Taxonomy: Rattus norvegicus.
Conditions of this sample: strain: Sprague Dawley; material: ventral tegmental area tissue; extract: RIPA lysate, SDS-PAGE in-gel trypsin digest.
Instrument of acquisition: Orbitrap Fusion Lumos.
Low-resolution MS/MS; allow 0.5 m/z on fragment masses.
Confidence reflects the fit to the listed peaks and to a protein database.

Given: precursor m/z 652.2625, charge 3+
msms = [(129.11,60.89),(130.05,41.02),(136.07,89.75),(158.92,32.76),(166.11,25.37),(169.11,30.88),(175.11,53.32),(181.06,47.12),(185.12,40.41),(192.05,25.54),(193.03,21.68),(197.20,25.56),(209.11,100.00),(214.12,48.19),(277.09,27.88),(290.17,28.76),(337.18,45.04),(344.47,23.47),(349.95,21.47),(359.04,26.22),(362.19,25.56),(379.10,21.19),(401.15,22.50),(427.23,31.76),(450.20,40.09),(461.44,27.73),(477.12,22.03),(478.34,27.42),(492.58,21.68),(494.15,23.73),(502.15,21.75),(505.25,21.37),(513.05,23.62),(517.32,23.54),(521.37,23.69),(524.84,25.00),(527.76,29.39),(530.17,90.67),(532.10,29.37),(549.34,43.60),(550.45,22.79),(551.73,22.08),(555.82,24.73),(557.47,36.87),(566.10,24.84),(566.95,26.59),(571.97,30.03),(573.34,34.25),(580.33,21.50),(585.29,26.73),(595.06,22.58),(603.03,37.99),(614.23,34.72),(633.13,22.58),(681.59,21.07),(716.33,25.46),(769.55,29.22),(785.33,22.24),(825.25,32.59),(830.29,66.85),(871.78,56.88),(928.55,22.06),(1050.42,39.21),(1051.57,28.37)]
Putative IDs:
  AHQLVM[Oxidation]EGY[Phospho]NWCHDR: 99%
Elemental formula: C80H116N25O27PS2; Monoisotopic mass: 1953.7652 Da; Backbone bonds with an ion: 11 of 14; Precursor neutral mass: 1953.766 Da; Residues whose order the peaks leave open: A1-H2, M6-E7, G8-Y9
Fragment annotation: 158.92 is W immonium, 169.11 is b3 2+, 175.11 is y1, 181.06 is a2, 209.11 is b2, 214.12 is y3 2+, 290.17 is y2, 337.18 is b3, 427.23 is y3, 450.20 is b4, 530.17 is y4, 549.34 is b5, 566.10 is y8 2+, 716.33 is y5, 830.29 is y6